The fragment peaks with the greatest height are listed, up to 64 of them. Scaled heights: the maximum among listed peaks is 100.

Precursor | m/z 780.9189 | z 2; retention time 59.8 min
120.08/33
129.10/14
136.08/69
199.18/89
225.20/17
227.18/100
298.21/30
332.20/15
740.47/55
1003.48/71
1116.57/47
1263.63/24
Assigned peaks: 1003.48 is y8; 1116.57 is y9 +L; 1263.63 is y10 +F; 227.18 is b2 +IL; 298.21 is b3 +A; 129.10 is y1-H2O; 199.18 is a2; 332.20 is internal LAF; 120.08 is imm. F
Call: ILAFLDDLQEQQK, probability 0.90
Modified residues: none | Elemental formula: C70H113N17O23 | Calculated monoisotopic mass: 1559.8195 Da | Mass error: +2.4 ppm | Explained intensity: 75% | Protein match: AP-1-like transcription factor YAP2 (CAD1, P24813) | Residues: 116-128

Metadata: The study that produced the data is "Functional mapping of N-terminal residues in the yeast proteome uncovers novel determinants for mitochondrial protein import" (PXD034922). The sample under study is from Saccharomyces cerevisiae. IgG affinity purification of protein A-tagged NAT subunits with ribosomes; overnight trypsin digestion; nanoLC C18 50 cm column, 98 min gradient; Q Exactive Plus, positive mode, Top20 data-dependent HCD. Experimental condition: strain: BY4741; material: cells; genotype: ARD1-protein A tagged; treatment: bait Ard1p (NatA); extract: IgG affinity purification of translating ribosomes (sel-TRAP). Peptides were generated by digestion with trypsin. Fragmentation | HCD.